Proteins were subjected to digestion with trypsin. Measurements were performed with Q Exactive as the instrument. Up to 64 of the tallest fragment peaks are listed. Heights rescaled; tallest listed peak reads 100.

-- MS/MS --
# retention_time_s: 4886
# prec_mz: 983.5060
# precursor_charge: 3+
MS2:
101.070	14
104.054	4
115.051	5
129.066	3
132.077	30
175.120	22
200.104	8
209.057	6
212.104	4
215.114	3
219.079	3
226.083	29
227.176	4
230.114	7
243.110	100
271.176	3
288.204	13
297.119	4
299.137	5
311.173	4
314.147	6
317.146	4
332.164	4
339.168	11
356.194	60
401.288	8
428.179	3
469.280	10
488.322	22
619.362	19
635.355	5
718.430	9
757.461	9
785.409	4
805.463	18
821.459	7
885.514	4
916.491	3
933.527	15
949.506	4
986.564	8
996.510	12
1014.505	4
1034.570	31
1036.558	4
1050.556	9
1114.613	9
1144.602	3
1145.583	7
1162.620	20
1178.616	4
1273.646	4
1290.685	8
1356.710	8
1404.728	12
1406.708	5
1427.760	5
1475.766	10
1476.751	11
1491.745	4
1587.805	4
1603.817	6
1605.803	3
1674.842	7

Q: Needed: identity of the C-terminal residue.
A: R, that is, arginine.

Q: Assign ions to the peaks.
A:
* 104.05 = immonium M
* 175.12 = y1
* 200.10 = internal AQ
* 212.10 = internal TQ-H2O
* 215.11 = a2
* 219.08 = internal AM(ox)
* 226.08 = b2-NH3
* 227.18 = internal IL
* 230.11 = internal TQ
* 243.11 = b2
* 271.18 = y2-NH3
* 288.20 = y2
* 299.14 = internal TQS-H2O
* 314.15 = internal QAN
* 317.15 = internal TQS
* 332.16 = internal AM(ox)L
* 339.17 = b3-NH3
* 356.19 = b3
* 401.29 = y3
* 469.28 = b4
* 488.32 = y4
* 619.36 = y5
* 718.43 = y6
* 785.41 = b7
* 805.46 = y7
* 916.49 = y8-NH3
* 933.53 = y8
* 996.51 = b10-H2O
* 1034.57 = y9
* 1162.62 = y10
* 1290.69 = y11
* 1404.73 = y12
* 1475.77 = y13
* 1603.82 = y14

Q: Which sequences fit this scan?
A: NQILTQSGTAM(ox)LAQANQQTQSVMSLLR
How sure: 0.99

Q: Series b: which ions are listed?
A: b2, b3, b4 and b7.

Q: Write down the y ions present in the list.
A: y1, y2, y3, y4, y5, y6, y7, y8, y9, y10, y11, y12, y13 and y14.

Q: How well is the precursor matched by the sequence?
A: Expected m/z 983.5025; deviation +3.6 ppm.

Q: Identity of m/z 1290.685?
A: Identity of m/z 1290.685: y11 - the last 11 residues (QQTQSVMSLLR), charge 1+.